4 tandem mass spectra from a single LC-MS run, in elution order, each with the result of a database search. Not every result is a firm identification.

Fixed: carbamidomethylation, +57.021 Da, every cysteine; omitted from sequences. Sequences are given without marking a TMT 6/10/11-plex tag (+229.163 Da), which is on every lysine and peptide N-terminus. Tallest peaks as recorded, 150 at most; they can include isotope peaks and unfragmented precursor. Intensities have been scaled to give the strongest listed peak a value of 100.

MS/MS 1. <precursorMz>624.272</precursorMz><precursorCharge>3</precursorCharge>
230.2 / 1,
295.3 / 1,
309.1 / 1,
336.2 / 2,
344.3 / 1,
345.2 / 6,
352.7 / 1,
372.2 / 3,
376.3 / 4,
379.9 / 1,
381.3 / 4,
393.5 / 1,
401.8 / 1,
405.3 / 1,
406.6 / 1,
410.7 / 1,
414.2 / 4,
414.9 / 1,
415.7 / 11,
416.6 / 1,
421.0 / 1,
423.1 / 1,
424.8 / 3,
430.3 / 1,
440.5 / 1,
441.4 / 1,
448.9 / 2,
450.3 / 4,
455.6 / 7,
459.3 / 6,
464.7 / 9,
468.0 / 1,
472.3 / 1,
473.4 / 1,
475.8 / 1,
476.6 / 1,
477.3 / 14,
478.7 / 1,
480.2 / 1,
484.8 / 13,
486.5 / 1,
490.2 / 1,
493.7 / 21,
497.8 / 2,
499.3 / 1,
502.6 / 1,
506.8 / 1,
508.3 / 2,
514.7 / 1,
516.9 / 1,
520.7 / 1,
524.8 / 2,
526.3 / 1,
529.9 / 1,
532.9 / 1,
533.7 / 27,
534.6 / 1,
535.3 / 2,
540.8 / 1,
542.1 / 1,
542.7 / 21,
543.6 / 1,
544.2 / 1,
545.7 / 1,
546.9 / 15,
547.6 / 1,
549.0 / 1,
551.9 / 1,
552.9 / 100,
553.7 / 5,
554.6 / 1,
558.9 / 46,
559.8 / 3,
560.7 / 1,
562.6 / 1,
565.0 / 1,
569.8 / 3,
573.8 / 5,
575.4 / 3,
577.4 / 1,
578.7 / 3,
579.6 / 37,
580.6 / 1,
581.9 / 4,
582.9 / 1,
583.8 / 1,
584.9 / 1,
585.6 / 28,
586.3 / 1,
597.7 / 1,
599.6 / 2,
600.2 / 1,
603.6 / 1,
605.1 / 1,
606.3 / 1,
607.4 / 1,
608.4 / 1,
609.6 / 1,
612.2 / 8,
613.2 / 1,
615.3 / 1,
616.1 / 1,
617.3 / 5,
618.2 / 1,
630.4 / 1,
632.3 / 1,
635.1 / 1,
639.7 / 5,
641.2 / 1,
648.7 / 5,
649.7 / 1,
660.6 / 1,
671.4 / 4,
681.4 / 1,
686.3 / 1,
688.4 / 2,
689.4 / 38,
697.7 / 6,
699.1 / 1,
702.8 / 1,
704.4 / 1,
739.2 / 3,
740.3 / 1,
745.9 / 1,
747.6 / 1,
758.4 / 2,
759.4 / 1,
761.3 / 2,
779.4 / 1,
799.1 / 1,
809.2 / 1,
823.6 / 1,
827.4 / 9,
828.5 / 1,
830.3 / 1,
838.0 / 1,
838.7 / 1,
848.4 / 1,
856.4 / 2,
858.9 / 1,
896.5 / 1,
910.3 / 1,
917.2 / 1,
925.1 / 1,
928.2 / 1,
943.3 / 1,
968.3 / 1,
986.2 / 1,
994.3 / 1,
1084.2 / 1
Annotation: 376.3 = y1 | 477.3 = y2 | 689.4 = y4 | 345.2 = y4²⁺ | 493.7 = y11³⁺ | 617.3 = b3 | 761.3 = b5 | 381.3 = b5²⁺ | 697.7 = b10²⁺ | 671.4 = y4-H2O | 758.4 = y5-H3PO4 | 546.9 = y7-H2O²⁺ | 578.7 = y9-H3PO4²⁺ | 415.7 = b6-H3PO4²⁺ | 455.6 = b6-H2O²⁺ | 542.7 = b8-H3PO4²⁺ | 648.7 = b10-H3PO4²⁺ | 464.7 = b6²⁺ or y10³⁺ | 618.2 = b3 iso1 | 759.4 = y5-H3PO4 iso1
Ranking: {"YSHSGS(+79.97)SS(+79.97)PDTK": "85%", "YSHS(+79.97)GSSS(+79.97)PDTK": "5%"}
Too few site-determining ions to place the modification firmly.
Modifications: phosphorylation on S6 and phosphorylation on S8
Formula: C67[13C]8H119N17[15N]2O32P2
From protein: Serine/arginine repetitive matrix protein 2 (SRRM2, Q9UQ35)
Residues: 967-978
Taxon: Homo sapiens
Observed mass: 1869.794 Da

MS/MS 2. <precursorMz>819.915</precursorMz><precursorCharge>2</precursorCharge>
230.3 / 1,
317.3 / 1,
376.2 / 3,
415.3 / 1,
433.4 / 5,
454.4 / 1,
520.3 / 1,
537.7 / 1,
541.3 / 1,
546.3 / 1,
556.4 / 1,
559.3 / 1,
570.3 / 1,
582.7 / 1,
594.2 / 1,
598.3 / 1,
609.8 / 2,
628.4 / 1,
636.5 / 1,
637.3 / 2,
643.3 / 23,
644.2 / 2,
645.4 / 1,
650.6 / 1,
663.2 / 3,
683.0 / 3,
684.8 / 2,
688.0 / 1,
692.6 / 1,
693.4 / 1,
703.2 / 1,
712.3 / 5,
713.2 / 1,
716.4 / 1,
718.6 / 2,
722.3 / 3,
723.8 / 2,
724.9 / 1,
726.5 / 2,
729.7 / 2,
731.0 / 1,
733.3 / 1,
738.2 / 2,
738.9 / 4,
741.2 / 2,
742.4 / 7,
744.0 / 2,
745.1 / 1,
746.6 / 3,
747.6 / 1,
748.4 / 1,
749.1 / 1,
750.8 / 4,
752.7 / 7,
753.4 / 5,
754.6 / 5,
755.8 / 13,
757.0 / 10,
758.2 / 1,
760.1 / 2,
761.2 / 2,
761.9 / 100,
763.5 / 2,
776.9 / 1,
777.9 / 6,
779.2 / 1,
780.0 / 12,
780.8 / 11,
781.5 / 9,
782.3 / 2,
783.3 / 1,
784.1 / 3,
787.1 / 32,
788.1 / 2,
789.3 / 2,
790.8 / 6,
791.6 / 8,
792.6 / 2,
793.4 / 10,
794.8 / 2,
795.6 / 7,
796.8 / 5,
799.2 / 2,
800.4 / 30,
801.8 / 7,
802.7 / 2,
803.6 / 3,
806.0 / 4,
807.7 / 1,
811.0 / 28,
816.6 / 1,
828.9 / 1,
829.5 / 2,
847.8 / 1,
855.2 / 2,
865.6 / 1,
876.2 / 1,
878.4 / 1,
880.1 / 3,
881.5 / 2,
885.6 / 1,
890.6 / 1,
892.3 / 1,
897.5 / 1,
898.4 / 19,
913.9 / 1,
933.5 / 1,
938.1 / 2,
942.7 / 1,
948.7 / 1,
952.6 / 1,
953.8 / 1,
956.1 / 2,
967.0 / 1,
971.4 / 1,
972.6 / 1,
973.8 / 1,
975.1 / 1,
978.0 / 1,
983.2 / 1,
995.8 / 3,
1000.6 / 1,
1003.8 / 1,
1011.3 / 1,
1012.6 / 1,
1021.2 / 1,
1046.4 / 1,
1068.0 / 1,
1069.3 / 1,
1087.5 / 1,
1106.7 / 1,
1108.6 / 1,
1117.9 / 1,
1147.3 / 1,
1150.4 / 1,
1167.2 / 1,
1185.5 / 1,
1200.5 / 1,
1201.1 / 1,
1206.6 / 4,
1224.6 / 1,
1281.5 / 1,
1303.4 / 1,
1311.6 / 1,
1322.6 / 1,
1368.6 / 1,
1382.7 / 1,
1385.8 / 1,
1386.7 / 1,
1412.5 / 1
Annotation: 376.2 = y1 | 433.4 = y2 | 643.3 = y4 | 742.4 = b5 | 1206.6 = b9 | 712.3 = y5-H3PO4 | 793.4 = y5-NH3 | 898.4 = b7-H3PO4 | 811.0 = parent-H2O²⁺ | 644.2 = y4 iso1 | 713.2 = y5-H3PO4 iso1
Ranking: {"SHSSNSS(+79.97)PIGK": "98%"}
Modifications: phosphorylation on S7
Formula: C60[13C]8H114N17[15N]2O25P
From protein: Telomere-associated protein RIF1 (RIF1, Q5UIP0)
Residues: 2228-2238
Taxon: Homo sapiens
Observed mass: 1637.815 Da

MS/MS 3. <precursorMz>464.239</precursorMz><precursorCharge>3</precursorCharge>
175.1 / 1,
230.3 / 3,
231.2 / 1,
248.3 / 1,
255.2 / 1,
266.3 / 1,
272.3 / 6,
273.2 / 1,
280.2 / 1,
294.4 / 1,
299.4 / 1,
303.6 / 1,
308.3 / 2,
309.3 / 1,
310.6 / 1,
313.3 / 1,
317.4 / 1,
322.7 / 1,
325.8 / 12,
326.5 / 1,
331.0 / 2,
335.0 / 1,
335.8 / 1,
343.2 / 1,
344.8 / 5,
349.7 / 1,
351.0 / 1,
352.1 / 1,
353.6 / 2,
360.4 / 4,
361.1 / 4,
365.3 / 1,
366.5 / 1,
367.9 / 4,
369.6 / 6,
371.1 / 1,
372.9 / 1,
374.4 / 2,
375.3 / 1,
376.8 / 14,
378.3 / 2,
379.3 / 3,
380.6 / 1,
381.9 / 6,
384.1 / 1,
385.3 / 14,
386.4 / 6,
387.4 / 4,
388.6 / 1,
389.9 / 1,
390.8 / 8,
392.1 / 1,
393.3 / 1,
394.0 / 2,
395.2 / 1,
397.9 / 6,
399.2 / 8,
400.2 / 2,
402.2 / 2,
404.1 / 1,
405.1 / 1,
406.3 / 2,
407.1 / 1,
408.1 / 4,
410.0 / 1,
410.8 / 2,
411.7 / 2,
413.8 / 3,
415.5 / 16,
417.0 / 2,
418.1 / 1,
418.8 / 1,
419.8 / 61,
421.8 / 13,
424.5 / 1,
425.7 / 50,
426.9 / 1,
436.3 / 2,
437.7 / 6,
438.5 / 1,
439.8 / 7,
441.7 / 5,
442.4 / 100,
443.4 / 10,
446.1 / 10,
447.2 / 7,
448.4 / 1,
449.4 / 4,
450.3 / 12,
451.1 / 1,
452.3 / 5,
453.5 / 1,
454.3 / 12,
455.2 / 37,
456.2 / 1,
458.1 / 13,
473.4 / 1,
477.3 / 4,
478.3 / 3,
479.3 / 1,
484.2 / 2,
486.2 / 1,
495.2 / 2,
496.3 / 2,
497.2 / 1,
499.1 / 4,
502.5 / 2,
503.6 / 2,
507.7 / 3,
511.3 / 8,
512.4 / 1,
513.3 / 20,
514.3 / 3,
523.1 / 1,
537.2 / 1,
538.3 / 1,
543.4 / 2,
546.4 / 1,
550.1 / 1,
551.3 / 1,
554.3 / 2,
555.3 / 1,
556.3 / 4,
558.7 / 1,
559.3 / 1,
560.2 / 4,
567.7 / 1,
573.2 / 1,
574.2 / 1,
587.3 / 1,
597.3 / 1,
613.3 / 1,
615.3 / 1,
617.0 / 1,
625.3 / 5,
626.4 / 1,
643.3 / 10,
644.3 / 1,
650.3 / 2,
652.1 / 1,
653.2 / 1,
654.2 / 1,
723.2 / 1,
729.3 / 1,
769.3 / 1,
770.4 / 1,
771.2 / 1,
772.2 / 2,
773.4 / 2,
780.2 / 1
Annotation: 272.3 = y2 | 385.3 = y3 | 513.3 = y4 | 650.3 = y5 | 325.8 = y5²⁺ | 397.9 = y7²⁺ | 454.3 = y8²⁺ | 484.2 = b2 | 439.8 = b6²⁺ | 556.3 = b4-H3PO4 | 643.3 = b5-H3PO4 | 390.8 = b6-H3PO4²⁺ | 455.2 = b7-H3PO4²⁺ | 511.3 = b8-H3PO4²⁺ | 514.3 = y4 iso1 | 644.3 = b5-H3PO4 iso1
Ranking: {"SS(+79.97)LGSHQLPR": "70%", "S(+79.97)SLGSHQLPR": "25%"}
Too few site-determining ions to place the modification firmly.
From protein: BAG family molecular chaperone regulator 3 (BAG3, O95817)
Residues: 194-203
Taxon: Homo sapiens
Observed mass: 1389.695 Da

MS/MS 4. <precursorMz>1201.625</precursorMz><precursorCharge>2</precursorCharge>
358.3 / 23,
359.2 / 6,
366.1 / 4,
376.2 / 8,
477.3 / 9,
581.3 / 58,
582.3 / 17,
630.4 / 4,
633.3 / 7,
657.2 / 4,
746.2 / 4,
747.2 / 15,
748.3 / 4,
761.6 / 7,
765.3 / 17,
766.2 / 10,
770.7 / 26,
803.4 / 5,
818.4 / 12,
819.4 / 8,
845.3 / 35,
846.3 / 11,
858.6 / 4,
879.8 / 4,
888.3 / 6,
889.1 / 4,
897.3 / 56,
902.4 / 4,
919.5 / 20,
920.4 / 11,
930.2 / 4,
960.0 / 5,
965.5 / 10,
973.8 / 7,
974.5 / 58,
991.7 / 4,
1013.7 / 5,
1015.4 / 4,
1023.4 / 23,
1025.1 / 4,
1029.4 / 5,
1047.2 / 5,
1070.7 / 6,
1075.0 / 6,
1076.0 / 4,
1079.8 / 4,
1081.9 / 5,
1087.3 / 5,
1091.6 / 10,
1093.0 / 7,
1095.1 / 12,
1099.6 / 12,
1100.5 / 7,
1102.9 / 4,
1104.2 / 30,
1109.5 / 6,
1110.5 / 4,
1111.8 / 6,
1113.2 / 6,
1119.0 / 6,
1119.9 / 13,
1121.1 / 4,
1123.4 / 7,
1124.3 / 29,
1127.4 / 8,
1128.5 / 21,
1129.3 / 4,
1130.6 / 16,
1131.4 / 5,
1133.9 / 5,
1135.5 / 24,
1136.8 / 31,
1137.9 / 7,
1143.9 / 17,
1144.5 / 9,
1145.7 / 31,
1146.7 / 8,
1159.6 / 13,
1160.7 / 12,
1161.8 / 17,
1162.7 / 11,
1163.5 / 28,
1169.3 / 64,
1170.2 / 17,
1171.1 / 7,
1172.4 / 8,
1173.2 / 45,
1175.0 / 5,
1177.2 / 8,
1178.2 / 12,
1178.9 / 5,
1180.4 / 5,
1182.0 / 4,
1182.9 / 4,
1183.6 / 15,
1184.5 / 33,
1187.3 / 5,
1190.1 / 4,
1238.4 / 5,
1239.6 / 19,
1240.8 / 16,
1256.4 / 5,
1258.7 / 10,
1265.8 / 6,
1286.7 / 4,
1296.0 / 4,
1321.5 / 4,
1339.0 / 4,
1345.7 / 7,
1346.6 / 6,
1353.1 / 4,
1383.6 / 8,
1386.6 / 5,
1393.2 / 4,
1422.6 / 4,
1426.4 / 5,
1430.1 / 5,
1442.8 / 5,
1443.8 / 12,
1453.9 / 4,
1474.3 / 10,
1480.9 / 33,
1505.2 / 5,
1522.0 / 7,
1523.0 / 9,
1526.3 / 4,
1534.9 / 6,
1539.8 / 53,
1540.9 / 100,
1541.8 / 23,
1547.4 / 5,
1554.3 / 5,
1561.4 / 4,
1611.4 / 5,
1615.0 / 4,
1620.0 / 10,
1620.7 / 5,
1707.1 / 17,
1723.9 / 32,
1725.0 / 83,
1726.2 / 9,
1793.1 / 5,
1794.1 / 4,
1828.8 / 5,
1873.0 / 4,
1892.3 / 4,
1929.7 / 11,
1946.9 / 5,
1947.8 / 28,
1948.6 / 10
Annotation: 376.2 = y1 | 477.3 = y2 | 633.3 = y4 | 818.4 = y6 | 919.5 = y7 | 1145.7 = y9 | 1258.7 = y10 | 1345.7 = y11 | 1442.8 = y12 | 1539.8 = y13 | 770.7 = y13²⁺ | 1723.9 = y15 | 1947.8 = y17 | 974.5 = y17²⁺ | 1023.4 = y18²⁺ | 1144.5 = b9 | 902.4 = y7-NH3 | 1128.5 = y9-NH3 | 1522.0 = y13-H2O | 1793.1 = y16-H3PO4 | 1873.0 = y16-H2O | 897.3 = y16-H3PO4²⁺ | 581.3 = b4-H3PO4 | 765.3 = b6-H3PO4 | 845.3 = b6-H2O | 1159.6 = b10-H3PO4 | 1239.6 = b10-H2O | 358.3 = b1 or y1-H2O | 582.3 = b4-H3PO4 iso1 | 766.2 = b6-H3PO4 iso1 | 920.4 = y7 iso1 | 1146.7 = y9 iso1 | 1160.7 = b10-H3PO4 iso1 | 1346.6 = y11 iso1 | 1794.1 = y16-H3PO4 iso1
Ranking: {"QPGS(+79.97)PSPPSIPETGQGVTK": "75%", "QPGSPS(+79.97)PPSIPETGQGVTK": "20%"}
Too few site-determining ions to place the modification firmly.
From protein: Zinc finger protein 385A (ZNF385A, Q96PM9)
Residues: 157-175
Taxon: Homo sapiens
Observed mass: 2401.235 Da

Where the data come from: The biological source of the sample is Homo sapiens. Recorded for this sample: strain: HEK293T; material: cells; extract: phosphopeptide enrichment (Fe-NTA); fraction: 5. The peptides result from digestion with trypsin. Instrument and fragmentation method: Orbitrap Fusion Lumos, CID. Fragments were measured at unit resolution, so match them within 0.5 m/z.